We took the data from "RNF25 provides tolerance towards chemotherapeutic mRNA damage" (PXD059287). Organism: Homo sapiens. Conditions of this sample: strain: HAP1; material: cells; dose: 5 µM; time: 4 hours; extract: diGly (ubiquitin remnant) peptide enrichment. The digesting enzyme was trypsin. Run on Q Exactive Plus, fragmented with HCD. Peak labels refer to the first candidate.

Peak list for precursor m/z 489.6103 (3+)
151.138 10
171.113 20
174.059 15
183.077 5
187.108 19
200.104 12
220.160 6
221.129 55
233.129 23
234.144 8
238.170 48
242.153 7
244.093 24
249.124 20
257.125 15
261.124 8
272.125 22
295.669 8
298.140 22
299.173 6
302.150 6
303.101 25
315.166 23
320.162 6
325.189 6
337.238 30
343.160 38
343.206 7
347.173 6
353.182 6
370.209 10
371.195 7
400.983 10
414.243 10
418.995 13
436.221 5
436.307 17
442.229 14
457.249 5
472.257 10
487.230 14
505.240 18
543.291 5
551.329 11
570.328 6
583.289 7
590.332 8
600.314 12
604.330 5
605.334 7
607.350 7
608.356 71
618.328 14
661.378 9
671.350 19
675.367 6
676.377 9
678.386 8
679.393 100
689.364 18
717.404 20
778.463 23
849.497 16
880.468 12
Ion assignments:
y(1): 151.14
internal-GL: 171.11
internal-VS: 187.11
internal-AQ: 200.10
y(2)-H2O: 220.16
a(2): 221.13
y(2): 238.17
internal-GLA: 242.15
internal-AGD: 244.09
b(2): 249.12
internal-AQG: 257.13
internal-GDV: 272.13
internal-QGL: 299.17
b(3)-H2O: 302.15
b(3): 320.16
y(3): 337.24
internal-VAGD: 343.16
internal-FAQ: 347.17
internal-AQGL: 370.21
internal-GDVV: 371.20
y(4): 436.31
b(5)-H2O: 487.23
b(5): 505.24
y(5): 551.33
a(6): 590.33
b(6)-H2O: 600.31
y(6): 608.36
b(6): 618.33
y(7)-H2O: 661.38
b(7)-H2O: 671.35
y(7): 679.39
b(7): 689.36
y(8): 778.46
y(9): 849.50
Likeliest peptide: TFAQGLAVAGDVVSK(+4)
Probability correct: 99%
Modified residues: a SILAC label on K15 | Formula: C65H103[2H]4N17O21 | Precursor mass error: +0.8 ppm | Share of listed intensity explained: 70% | Protein match: Glypican-4 (GPC4, O75487) | Location: 220-234 | Organism: Homo sapiens | Stretches of unproven order: T1-F2, Q4-G5